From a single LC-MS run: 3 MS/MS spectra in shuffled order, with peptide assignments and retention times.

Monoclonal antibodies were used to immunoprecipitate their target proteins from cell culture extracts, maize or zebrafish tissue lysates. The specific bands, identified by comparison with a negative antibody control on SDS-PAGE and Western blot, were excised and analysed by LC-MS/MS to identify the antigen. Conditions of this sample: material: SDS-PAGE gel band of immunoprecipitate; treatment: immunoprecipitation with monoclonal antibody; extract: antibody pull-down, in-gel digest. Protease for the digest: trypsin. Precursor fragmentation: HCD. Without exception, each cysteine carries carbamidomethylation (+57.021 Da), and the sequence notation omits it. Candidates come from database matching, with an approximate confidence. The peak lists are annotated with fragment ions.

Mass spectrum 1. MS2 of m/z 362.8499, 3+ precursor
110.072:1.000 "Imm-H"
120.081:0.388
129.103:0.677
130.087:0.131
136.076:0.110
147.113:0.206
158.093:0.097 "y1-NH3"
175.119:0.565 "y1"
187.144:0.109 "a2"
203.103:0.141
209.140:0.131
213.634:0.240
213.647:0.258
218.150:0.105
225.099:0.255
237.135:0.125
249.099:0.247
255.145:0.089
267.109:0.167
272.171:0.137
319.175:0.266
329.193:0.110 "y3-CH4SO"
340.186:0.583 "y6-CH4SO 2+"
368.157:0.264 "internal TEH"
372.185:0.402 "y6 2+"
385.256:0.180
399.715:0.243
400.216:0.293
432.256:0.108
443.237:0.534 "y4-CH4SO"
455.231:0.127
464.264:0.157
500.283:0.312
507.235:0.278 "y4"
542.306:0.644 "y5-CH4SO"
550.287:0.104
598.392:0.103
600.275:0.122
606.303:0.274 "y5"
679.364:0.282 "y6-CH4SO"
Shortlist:
1. LTEHVNAM(+15.99)R: 99%
Recorded at 21.1 min

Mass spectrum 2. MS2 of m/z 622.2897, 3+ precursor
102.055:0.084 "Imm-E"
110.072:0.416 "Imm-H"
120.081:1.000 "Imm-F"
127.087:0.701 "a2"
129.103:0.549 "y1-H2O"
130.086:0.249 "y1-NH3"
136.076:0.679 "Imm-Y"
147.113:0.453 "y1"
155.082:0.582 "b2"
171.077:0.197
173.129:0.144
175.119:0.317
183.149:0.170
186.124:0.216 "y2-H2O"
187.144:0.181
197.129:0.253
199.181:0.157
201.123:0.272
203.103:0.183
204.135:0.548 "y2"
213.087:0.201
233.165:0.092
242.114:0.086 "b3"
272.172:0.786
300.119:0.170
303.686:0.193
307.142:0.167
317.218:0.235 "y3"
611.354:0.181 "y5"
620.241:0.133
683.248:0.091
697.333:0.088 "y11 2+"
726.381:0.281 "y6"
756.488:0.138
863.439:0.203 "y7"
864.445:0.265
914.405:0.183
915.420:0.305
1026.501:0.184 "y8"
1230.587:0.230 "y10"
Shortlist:
1. GPSTEYGFYHDFFLGK: 99%
Recorded at 53.1 min

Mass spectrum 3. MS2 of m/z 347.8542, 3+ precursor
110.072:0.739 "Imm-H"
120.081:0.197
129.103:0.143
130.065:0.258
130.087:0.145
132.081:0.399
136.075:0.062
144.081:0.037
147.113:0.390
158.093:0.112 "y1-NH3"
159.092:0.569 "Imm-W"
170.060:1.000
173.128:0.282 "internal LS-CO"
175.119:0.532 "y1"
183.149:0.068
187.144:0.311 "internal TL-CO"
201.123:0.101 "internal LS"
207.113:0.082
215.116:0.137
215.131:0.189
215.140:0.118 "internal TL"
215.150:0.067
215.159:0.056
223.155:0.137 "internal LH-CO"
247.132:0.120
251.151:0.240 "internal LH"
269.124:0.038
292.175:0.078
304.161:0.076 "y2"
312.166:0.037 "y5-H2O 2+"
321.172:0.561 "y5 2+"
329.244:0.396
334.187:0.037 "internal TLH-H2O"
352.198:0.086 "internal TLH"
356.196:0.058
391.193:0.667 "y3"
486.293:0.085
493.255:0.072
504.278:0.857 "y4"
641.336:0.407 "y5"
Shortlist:
1. WTLHLSER: 99%
Recorded at 38.5 min